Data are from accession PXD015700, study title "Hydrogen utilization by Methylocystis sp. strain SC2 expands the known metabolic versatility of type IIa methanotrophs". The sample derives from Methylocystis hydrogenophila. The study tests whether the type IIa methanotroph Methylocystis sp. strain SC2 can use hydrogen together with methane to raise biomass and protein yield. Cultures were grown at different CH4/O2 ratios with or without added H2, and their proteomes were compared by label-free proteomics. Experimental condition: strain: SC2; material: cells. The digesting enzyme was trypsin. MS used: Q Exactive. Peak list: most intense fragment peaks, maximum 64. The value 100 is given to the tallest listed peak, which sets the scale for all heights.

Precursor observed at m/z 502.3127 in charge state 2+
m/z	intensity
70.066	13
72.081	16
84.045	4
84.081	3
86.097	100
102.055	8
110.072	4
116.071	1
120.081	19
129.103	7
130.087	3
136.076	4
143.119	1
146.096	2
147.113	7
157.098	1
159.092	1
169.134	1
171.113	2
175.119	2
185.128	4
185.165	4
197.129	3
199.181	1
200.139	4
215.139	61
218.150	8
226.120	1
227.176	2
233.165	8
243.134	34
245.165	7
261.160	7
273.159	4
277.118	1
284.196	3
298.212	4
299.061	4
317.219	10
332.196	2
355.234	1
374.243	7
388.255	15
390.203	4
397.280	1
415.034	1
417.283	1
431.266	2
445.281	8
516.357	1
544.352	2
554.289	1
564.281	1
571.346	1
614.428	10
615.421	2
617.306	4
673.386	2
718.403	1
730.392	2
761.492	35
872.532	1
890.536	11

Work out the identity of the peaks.
147.11 -> y1+ +K | 218.15 -> y2+ +A | 317.22 -> y3+ +V | 388.26 -> y4+ +A | 614.43 -> y6+ +LI | 761.49 -> y7+ +F | 890.54 -> y8+ +E | 243.13 -> b2+ +LE | 390.20 -> b3+ +F | 129.10 -> y1-H2O+ | 130.09 -> y1-NH3+ | 200.14 -> y2-H2O+ | 872.53 -> y8-H2O+ | 215.14 -> a2+ | 143.12 -> int(AV-CO) | 171.11 -> int(AV) | 185.13 -> int(IA) | 199.18 -> int(LI-CO) | 227.18 -> int(LI) | 233.17 -> int(FL-CO) | 261.16 -> int(FL) | 277.12 -> int(EF) | 284.20 -> int(IAV) | 298.21 -> int(LIA) | 355.23 -> int(IAVA) | 374.24 -> int(FLI) | 397.28 -> int(LIAV) | 445.28 -> int(FLIA) | 72.08 -> imm(V) | 84.05 -> imm(E-H2O) | 84.08 -> imm(K-NH3) | 86.10 -> imm(L/I) | 102.06 -> imm(E) | 120.08 -> imm(F)

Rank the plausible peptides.
LEFLIAVAK
How sure: 99%

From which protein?
LysR family transcriptional regulator (EHO51_01440, A0A3G8MB57, Methylocystis rosea), residues 5 to 13.

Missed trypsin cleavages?
None.